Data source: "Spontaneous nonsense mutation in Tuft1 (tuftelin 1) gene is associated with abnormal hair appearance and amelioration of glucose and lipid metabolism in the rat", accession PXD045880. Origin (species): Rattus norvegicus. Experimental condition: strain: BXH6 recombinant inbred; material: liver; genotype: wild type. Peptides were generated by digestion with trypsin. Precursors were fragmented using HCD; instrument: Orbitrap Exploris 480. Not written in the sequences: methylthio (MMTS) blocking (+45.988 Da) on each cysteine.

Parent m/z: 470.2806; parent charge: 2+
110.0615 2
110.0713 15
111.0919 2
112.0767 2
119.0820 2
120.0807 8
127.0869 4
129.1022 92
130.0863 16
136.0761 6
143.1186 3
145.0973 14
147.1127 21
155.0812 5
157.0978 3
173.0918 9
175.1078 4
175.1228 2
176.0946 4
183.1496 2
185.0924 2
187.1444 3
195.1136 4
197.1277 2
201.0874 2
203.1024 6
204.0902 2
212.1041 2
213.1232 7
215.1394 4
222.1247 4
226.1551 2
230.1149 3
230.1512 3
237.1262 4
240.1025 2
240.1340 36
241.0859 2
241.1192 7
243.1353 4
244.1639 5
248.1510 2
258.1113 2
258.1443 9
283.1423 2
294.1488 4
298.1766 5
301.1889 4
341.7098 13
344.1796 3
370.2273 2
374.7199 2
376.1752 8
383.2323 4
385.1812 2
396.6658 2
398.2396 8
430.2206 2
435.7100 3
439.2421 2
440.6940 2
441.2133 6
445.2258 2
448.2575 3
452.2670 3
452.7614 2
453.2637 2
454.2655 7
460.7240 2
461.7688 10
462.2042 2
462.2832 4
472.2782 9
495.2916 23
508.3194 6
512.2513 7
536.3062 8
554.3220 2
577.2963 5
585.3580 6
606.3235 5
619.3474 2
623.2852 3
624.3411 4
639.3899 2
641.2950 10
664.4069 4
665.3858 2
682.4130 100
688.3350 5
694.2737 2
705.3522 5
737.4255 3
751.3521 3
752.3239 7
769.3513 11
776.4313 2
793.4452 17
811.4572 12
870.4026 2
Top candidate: KPEVLPEK
Conf.: 90%
PTMs: none; Monoisotopic mass: 938.5437 Da; Protein match: Titin (Ttn, A0A8I5ZUN3); Protein's organism: Rattus norvegicus; Observed mass: 938.547 Da; Residues the ladder does not order: L5-P6
Marked peaks: 129.1022 y1-H2O, 130.0863 y1-NH3, 147.1127 y1, 226.1551 b2, 258.1443 y2-H2O, 454.2655 b4, 461.7688 p-NH3^2, 585.3580 y5, 664.4069 b6, 793.4452 b7, 811.4572 y7
Likely also present: TTIEPPPGK (2+, m/z 470.26): 203.1024 b2, 301.1889 y3, 398.2396 y4, 445.2258 b4, 495.2916 y5